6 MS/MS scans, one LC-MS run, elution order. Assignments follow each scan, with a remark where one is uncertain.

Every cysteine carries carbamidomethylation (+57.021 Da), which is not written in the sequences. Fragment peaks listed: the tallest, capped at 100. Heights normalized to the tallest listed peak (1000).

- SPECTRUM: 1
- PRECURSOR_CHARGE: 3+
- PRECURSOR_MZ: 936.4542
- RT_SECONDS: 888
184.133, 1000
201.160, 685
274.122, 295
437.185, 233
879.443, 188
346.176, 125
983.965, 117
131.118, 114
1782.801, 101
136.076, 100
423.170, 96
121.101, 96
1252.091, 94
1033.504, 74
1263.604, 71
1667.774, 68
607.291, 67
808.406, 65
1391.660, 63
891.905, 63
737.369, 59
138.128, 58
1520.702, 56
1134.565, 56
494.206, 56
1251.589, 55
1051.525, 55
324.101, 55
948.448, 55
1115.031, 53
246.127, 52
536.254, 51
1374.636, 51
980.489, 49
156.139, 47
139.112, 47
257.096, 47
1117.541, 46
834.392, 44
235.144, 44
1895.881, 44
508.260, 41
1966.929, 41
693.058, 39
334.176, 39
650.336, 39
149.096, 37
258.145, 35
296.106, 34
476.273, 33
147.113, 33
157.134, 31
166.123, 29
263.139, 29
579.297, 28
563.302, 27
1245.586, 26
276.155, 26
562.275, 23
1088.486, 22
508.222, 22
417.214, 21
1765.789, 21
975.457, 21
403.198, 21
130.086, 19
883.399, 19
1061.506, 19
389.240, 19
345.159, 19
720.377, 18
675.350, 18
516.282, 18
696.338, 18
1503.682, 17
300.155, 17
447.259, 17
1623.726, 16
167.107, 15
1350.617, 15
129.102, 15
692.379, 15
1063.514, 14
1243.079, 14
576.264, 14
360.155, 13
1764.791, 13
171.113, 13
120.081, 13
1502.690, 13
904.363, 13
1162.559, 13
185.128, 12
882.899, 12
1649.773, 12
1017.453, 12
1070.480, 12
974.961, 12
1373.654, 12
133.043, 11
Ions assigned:
147.113 y1 +K
276.155 y2 +E
389.240 y3 +L
476.273 y4 +S
563.302 y5 +S
650.336 y6 +S
737.369 y7 +S
808.406 y8 +A
879.443 y9 +A
980.489 y10 +T
1051.525 y11 +A
258.145 b2 +EK
129.102 y1-H2O
130.086 y1-NH3
120.081 immonium F
133.043 immonium C(cam)
136.076 immonium Y
Putative peptide: EKLCYVALDFEQ[+0.9840]EKATAASSSSLEK via the M+2 peak
Certainty: medium, 80%
Competing matches: EKLCYVALDFEQEKATAASSSSLEK via the M+3 peak [very low, 10%]
The extra dalton could be deamidation or an isotope peak.

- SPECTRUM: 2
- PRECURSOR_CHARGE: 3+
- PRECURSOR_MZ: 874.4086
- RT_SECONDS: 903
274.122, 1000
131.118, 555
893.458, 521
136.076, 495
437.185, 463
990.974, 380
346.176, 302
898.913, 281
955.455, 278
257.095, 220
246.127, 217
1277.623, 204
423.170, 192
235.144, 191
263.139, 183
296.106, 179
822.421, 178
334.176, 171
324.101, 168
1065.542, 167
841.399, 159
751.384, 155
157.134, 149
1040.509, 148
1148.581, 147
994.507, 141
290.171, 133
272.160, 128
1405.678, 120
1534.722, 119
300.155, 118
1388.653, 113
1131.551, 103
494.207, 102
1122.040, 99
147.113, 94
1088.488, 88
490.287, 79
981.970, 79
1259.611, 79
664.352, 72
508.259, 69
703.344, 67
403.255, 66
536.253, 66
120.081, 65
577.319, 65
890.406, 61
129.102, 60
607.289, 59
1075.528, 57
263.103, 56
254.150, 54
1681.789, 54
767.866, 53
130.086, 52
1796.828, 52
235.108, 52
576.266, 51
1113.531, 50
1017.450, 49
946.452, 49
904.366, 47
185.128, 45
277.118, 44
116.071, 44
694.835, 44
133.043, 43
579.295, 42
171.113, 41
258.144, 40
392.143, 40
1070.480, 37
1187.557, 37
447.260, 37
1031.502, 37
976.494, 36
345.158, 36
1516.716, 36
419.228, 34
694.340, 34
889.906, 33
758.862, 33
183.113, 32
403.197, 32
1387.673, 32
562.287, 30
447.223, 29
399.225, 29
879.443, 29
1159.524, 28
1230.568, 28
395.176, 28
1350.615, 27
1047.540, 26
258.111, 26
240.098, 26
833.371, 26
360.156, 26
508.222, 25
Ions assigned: no assignments
Putative peptide: unknown

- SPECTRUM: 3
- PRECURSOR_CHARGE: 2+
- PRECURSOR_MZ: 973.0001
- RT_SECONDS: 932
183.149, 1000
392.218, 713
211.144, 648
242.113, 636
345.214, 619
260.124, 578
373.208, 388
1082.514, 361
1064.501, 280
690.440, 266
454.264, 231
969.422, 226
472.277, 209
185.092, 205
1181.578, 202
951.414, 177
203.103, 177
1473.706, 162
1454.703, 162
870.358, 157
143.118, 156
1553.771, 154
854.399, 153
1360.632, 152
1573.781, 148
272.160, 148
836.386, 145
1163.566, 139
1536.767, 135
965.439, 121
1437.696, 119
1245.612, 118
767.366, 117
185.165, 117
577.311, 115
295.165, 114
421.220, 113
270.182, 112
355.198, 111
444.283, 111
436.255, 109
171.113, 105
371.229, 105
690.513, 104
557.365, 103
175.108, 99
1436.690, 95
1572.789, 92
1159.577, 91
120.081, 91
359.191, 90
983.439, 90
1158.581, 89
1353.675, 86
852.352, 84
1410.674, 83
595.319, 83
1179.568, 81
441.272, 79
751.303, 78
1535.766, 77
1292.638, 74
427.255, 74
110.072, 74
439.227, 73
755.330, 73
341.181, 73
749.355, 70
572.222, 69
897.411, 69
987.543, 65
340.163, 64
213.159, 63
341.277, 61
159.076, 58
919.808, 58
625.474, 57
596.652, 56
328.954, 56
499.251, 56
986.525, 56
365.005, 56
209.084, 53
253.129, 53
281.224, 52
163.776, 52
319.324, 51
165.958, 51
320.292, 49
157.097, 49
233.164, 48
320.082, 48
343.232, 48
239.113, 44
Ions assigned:
295.165 y2 +IY
392.218 y3 +P
986.525 y9
1158.581 y11 +GD
1245.612 y12 +S
1360.632 y13 +D
1572.789 y15 +VL
203.103 b2 +TT
260.124 b3 +G
373.208 b4 +I
472.277 b5 +V
1353.675 b14
1454.703 b15 +T
1553.771 b16 +V
185.092 b2-H2O
242.113 b3-H2O
355.198 b4-H2O
454.264 b5-H2O
1436.690 b15-H2O
1535.766 b16-H2O
175.108 a2
345.214 a4
444.283 a5
270.182 int(GIV)
272.160 int(TGI)
340.163 int(THT)
371.229 int(TGIV)
439.227 int(VTHT)
441.272 int(IVLD)
110.072 immonium H
1159.577 y11 isotope
1437.696 b15-H2O isotope
1536.767 b16-H2O isotope
1573.781 y15 isotope
Putative peptide: TTGIVLDSGDGVTHTVPIY
Certainty: high, 99%

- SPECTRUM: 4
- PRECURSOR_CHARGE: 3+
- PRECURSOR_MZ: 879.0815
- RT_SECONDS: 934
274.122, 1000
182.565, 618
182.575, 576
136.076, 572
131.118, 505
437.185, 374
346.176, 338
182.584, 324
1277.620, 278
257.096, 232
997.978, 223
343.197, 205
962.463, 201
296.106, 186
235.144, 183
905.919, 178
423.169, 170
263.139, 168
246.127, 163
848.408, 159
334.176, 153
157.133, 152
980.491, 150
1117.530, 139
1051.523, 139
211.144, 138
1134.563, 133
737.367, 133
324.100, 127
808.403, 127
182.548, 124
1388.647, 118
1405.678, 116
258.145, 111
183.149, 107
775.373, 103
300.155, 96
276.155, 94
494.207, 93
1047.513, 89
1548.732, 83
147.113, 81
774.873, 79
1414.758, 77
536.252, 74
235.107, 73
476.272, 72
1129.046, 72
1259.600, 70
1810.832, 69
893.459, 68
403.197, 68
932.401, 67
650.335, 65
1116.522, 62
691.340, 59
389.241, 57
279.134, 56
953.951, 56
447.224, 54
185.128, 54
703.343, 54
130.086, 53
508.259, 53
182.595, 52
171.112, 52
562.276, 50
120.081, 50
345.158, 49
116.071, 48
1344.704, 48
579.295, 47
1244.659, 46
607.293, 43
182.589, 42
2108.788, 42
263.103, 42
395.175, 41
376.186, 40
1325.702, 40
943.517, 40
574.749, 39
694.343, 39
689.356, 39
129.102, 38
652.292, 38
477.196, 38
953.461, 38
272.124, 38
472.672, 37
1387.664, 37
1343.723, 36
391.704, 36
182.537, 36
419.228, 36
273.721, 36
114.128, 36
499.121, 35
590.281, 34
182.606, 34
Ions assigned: no assignments
Putative peptide: none found

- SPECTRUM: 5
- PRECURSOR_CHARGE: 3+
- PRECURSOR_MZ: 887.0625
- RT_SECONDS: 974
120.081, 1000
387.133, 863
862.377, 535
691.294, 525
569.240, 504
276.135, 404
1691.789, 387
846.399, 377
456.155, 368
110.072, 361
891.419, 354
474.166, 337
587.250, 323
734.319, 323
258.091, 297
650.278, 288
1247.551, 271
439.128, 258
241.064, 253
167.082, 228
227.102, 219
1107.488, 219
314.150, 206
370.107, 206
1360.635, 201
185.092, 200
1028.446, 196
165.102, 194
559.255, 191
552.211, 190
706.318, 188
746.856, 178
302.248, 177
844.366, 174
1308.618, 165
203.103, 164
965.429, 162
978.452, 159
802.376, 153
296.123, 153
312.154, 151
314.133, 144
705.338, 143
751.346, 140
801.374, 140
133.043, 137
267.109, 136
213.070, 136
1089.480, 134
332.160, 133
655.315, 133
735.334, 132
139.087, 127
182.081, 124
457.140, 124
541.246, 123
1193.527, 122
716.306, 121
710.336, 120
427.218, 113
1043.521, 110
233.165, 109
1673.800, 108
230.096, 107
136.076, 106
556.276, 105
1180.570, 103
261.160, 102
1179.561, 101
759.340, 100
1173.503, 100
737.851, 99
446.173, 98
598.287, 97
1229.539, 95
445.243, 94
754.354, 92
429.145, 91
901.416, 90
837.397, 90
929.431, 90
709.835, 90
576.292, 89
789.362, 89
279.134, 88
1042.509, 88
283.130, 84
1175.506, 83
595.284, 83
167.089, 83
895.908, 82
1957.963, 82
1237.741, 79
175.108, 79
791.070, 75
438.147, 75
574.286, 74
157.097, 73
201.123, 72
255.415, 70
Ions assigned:
182.081 y1 +Y
283.130 y2 +T
650.278 y5 +HET
801.374 y21+++
258.091 b2 +CP
387.133 b3 +E
474.166 b4 +S
587.250 b5 +L
734.319 b6 +F
862.377 b7 +Q
1193.527 b10 +PSF
802.376 y7-H2O
456.155 b4-H2O
569.240 b5-H2O
716.306 b6-H2O
844.366 b7-H2O
1028.446 b9-H2O
133.043 a1
230.096 a2
446.173 a4
559.255 a5
706.318 a6
296.123 int(PES-H2O)
314.133 int(PES)
314.150 int(PSF-H2O)
332.160 int(PSF)
427.218 int(PESL)
445.243 int(PSFL)
574.286 int(PESLF)
110.072 immonium H
120.081 immonium F
136.076 immonium Y
Putative peptide: CPESLFQPSFLGM[+15.9949]ETVGIHETTY
Certainty: fairly high, 90%

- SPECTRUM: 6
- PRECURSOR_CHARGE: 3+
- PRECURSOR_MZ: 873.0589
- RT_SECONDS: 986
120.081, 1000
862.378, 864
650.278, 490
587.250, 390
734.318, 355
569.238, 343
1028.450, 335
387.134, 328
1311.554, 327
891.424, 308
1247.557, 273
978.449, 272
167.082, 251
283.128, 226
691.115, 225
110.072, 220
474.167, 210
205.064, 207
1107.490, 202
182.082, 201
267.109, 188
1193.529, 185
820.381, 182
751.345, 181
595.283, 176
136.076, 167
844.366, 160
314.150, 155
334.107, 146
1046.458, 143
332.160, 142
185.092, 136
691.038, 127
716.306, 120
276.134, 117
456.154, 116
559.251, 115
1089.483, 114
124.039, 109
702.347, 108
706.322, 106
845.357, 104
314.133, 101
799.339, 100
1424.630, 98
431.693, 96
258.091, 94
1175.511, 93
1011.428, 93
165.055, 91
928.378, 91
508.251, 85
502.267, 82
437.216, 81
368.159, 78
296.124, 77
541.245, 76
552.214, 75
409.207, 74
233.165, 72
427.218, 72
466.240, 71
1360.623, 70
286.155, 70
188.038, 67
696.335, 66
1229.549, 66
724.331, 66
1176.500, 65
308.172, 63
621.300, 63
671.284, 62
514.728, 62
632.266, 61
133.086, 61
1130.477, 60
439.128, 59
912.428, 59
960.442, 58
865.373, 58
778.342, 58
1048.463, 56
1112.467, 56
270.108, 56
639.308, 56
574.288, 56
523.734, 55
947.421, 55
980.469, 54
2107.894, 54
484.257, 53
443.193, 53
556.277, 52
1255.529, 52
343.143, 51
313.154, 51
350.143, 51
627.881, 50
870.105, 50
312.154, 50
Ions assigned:
182.082 y1 +Y
283.128 y2 +T
650.278 y5 +HET
820.381 y7 +GI
891.424 y8 +A
978.449 y9 +S
1107.490 y10 +E
1311.554 y12 +GM[+15.9949]
1424.630 y13 +L
258.091 b2 +CP
387.134 b3 +E
474.167 b4 +S
587.250 b5 +L
734.318 b6 +F
862.378 b7 +Q
1046.458 b9 +PS
1193.529 b10 +F
632.266 y5-H2O
437.216 y8-H2O++
960.442 y9-H2O
1089.483 y10-H2O
1247.557 y12-CH4SO
456.154 b4-H2O
569.238 b5-H2O
716.306 b6-H2O
844.366 b7-H2O
845.357 b7-NH3
1028.450 b9-H2O
1175.511 b10-H2O
1176.500 b10-NH3
559.251 a5
706.322 a6
167.082 int(PS-H2O)
185.092 int(PS)
205.064 int(GM[+15.9949])
267.109 int(HE)
276.134 int(FQ)
296.124 int(PES-H2O)
308.172 int(GIH)
314.133 int(PES)
314.150 int(PSF-H2O)
332.160 int(PSF)
334.107 int(GM[+15.9949]E)
350.143 int(HET-H2O)
368.159 int(HET)
427.218 int(PESL)
502.267 int(PSFLG)
574.288 int(PESLF)
702.347 int(PESLFQ)
110.072 immonium H
120.081 immonium F
136.076 immonium Y
Putative peptide: CPESLFQPSFLGM[+15.9949]ESAGIHETTY
Certainty: high, 99%

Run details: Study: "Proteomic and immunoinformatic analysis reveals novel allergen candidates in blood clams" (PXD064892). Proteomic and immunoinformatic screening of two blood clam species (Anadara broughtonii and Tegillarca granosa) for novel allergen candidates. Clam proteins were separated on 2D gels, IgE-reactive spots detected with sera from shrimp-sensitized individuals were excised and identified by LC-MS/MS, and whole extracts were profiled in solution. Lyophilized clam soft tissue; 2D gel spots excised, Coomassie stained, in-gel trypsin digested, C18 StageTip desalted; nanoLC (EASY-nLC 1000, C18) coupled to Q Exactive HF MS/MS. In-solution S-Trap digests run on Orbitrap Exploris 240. Proteins were digested with trypsin. Instrument for these spectra: Orbitrap Exploris 240.